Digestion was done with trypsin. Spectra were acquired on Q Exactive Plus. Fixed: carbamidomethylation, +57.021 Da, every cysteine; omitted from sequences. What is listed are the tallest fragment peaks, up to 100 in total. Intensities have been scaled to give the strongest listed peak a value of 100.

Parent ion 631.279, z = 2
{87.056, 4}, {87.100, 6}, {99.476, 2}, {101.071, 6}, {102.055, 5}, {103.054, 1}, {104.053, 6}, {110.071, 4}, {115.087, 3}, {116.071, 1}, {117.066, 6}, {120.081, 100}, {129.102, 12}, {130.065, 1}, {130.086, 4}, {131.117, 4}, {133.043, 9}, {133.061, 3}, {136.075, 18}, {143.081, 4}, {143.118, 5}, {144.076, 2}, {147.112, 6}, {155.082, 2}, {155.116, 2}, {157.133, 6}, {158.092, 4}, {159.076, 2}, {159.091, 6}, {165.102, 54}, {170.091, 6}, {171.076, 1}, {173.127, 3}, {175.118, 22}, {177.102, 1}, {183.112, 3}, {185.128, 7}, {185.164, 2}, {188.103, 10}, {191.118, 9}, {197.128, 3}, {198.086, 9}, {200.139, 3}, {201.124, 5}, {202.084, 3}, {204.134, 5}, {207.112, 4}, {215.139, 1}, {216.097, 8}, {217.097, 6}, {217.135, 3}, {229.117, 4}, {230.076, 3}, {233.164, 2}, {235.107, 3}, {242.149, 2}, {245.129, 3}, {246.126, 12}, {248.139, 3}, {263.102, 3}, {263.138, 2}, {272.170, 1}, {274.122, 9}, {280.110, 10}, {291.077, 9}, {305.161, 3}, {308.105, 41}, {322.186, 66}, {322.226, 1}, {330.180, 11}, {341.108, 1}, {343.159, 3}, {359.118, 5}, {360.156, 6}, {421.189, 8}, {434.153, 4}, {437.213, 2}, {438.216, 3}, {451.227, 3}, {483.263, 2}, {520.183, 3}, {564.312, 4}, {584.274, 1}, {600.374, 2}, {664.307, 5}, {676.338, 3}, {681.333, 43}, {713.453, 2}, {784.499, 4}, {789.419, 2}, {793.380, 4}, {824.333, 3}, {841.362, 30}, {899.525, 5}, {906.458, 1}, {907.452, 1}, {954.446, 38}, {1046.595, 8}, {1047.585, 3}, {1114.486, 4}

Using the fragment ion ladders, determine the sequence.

For the precursor at m/z 631.279 in charge state 2+, the neutral mass is 1260.543 Da.

y series | from C-terminus | start H2O + H+ (19.018):
y1 175.118: +156.100 = R
y2 322.186: +147.068 = F
y3 437.213: +115.027 = D
y5 681.333: +244.120 = a mass that would fit F + P, or L/I + M
y6 841.362: +160.029 = C(+57.02)
y7 954.446: +113.084 = L/I
y8 1114.486: +160.040 = C(+57.02)
Remaining mass between the last y ion and MH+: 147.06 = F

Stepping through the b ions from the N-terminus, beginning from a proton (1.007):
b2 308.105: +307.098 = a mass that would fit C(+57.02) + F
b3 421.189: +113.084 = L/I

That gives FCLC{244.120}DFR; these steps do not settle the rest. Leu and Ile weigh the same, so both are written L.

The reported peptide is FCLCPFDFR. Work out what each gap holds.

- PF: calculated 244.121, observed 244.120
The whole peptide comes to 1260.542 Da, against 1260.543 measured.

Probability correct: 99%
Ion assignments:
* 120.081 = Imm-F
* 133.043 = Imm-C(cam)
* 158.092 = y1-NH3
* 175.118 = y1
* 217.135 = int(PF-CO)
* 235.107 = int(FD-CO)
* 245.129 = int(PF)
* 246.126 = int(CL-CO)
* 263.102 = int(FD)
* 274.122 = int(CL)
* 280.110 = a2
* 305.161 = y2-NH3
* 308.105 = b2
* 322.186 = y2
* 360.156 = int(PFD)
* 421.189 = b3
* 434.153 = int(CLC)
* 437.213 = y3
* 520.183 = int(CPFD)
* 664.307 = y5-NH3
* 681.333 = y5
* 824.333 = y6-NH3
* 841.362 = y6
* 954.446 = y7
* 1114.486 = y8